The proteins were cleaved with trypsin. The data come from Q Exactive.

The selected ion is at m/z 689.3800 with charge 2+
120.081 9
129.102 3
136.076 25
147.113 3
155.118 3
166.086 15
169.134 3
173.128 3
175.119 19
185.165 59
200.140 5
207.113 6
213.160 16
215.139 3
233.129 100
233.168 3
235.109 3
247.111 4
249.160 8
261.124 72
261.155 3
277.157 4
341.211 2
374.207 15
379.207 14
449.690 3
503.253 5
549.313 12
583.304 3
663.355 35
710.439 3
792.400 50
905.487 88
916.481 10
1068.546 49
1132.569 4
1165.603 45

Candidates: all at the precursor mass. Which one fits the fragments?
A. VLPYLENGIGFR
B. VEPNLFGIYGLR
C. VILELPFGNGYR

A, VLPYLENGIGFR. b and y ions matched: 10 for A, 1 for B and 4 for C.

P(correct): 99%
Interpreted peaks:
  120.081 imm(F)
  136.076 imm(Y)
  175.119 y1
  185.165 a2
  213.160 b2
  233.129 int(PY-CO)
  249.160 int(YL-CO)
  261.124 int(PY)
  277.157 int(YL)
  374.207 int(LPY)
  379.207 y3
  503.253 int(PYLE)
  549.313 y5
  583.304 y10++
  663.355 y6
  792.400 y7
  905.487 y8
  1068.546 y9
  1165.603 y10